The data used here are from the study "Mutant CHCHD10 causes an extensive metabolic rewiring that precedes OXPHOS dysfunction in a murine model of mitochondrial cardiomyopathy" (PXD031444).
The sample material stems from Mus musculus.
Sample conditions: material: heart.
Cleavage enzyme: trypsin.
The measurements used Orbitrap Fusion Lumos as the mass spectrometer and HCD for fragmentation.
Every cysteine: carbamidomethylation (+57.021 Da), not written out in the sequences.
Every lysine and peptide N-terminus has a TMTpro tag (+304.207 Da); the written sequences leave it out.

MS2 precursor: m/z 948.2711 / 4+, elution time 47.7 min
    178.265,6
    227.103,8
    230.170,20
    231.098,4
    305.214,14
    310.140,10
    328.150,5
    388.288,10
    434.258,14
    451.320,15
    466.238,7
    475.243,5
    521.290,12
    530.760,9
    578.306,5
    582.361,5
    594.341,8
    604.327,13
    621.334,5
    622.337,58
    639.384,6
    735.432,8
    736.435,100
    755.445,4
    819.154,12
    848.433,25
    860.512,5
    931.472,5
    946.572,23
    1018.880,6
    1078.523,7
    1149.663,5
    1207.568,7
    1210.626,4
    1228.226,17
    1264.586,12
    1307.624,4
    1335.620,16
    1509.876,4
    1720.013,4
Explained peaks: y1+ 451.320, y2+ 582.361, y3+ 639.384, y4+ 736.435, y6+ 946.572, y14++ 1228.226, y14+++ 819.154, b1+ 434.258, b2+ 521.290, b3+ 622.337, b5+ 848.433, b7+ 1078.523, b8+ 1207.568, b9+ 1264.586, b10+ 1335.620, b20+++ 1018.880, b3-H2O+ 604.327, b6-H2O+ 931.472, a3+ 594.341, a10+ 1307.624, int(PE) 227.103, int(ET) 231.098, int(TPE-H2O) 310.140, int(TPE) 328.150, intact tag 305.214
Call: ESTPETEEGAPTTSEEKKPIPGMK
P(correct): 99%
Calculated monoisotopic mass: 3789.0500 Da
Precursor mass error: +1.4 ppm
Share of listed intensity explained: 80%
Cleavages seen: 13 of 23
Organism: Mus musculus
Measured neutral mass: 3789.055 Da
Order not fixed by the main ion series: P4-E5, T6-E7, P11-K18, P19-I20